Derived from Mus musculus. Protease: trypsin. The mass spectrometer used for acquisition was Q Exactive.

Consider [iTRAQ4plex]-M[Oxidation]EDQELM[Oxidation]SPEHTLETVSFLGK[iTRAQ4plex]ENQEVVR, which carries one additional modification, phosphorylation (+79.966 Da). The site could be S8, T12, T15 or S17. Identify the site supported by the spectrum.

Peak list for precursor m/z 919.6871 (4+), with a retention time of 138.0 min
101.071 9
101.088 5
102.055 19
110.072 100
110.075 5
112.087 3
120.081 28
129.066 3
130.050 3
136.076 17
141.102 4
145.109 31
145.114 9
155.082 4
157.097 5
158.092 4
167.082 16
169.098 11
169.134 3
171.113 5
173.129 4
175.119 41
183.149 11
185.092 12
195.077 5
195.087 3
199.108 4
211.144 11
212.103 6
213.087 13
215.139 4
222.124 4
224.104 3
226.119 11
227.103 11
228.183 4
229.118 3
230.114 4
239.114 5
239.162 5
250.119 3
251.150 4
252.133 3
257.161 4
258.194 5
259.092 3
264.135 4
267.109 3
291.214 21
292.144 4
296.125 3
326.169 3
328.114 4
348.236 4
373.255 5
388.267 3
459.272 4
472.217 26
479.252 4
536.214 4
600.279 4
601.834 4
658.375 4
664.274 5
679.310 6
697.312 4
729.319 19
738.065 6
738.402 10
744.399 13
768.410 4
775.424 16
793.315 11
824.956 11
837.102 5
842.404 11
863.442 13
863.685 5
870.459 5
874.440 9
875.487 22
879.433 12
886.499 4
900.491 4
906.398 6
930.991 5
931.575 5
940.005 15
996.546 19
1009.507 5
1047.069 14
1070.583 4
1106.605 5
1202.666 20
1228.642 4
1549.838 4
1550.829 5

The modification is on S8: [iTRAQ4plex]-M[Oxidation]EDQELM[Oxidation]S[Phospho]PEHTLETVSFLGK[iTRAQ4plex]ENQEVVR. A fit to y17²⁺ at 1047.069 and y20²⁺ at 1228.642 is obtained with S8 and not with T12. The signal assigned to y14²⁺ at 875.487, y15²⁺ at 940.005 and y16²⁺ at 996.546 is compatible with S8 and not with T15. S8 accounts for y12²⁺ at 775.424, y14²⁺ at 875.487 and y16²⁺ at 996.546, which S17 cannot do.

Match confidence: 0.98
Peak labels: 175.12 [y1], 373.26 [y3], 744.40 [y6], 1202.67 [y9], 601.83 [y9²⁺], 658.38 [y10²⁺], 1549.84 [y12], 775.42 [y12²⁺], 824.96 [y13²⁺], 875.49 [y14²⁺], 940.01 [y15²⁺], 996.55 [y16²⁺], 1047.07 [y17²⁺], 1228.64 [y20²⁺], 292.14 [b1], 536.21 [b3], 664.27 [b4], 793.32 [b5], 906.40 [b6], 158.09 [y1-NH3], 257.16 [y2-NH3], 930.99 [y15-H2O²⁺], 1106.61 [y18-H2O²⁺], 472.22 [b3-CH4SO], 729.32 [b5-CH4SO], 842.40 [b6-CH4SO], 171.11 [internal LG], 199.11 [internal PE-CO], 215.14 [internal TL], 227.10 [internal PE], 229.12 [internal EV], 239.11 [internal HT], 267.11 [internal EH], 101.07 [Q immonium], 102.06 [E immonium], 110.07 [H immonium], 112.09 [R-NH3 immonium], 120.08 [F immonium], 145.11 [cleaved tag], 1550.83 [y12 13C]